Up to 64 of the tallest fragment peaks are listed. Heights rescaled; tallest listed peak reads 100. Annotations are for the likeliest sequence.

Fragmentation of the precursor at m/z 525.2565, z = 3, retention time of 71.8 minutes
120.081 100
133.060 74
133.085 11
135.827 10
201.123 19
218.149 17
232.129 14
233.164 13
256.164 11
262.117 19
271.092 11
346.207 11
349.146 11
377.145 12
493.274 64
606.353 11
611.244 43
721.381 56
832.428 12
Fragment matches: 120.081 [immonium F], 201.123 [y2-17], 218.149 [y2], 262.117 [internal NF], 346.207 [y3], 349.146 [b3], 377.145 [internal NFD], 493.274 [y4], 606.353 [y5], 611.244 [b5], 721.381 [y6], 832.428 [y7-18]
Match: FSNFDIEDLFQAK 0.98
PTMs: none | Molecular formula: C73H104N16O23 | Monoisotopic mass: 1572.7460 Da | Mass error: +1.0 ppm | Share of listed intensity explained: 72% | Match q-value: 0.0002 | Taxon: Saccharomyces cerevisiae | Residues the ladder does not order: F1-N3, F4-D5, I6-E7, A12-K13

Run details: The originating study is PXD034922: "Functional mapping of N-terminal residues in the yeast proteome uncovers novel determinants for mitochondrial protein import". The sample was taken from Saccharomyces cerevisiae. The study tests whether N-terminal acetyltransferases NatA, NatB and NatC bind translating ribosomes that make specific sets of proteins, especially mitochondrial precursors for NatC. Protein A-tagged catalytic subunits (Ard1p, Nat3p, Mak3p) were immunoprecipitated by selective translating ribosome affinity purification, with an untagged strain as control. Co-purified proteins were identified by label-free LC-MS/MS in two independent experiments. Conditions of this sample: strain: BY4741; material: cells; genotype: ARD1-protein A tagged; treatment: bait Ard1p (NatA); extract: IgG affinity purification of translating ribosomes (sel-TRAP). The proteins underwent trypsin digestion. The peptide ions were fragmented by HCD; the mass spectrometer was Q Exactive.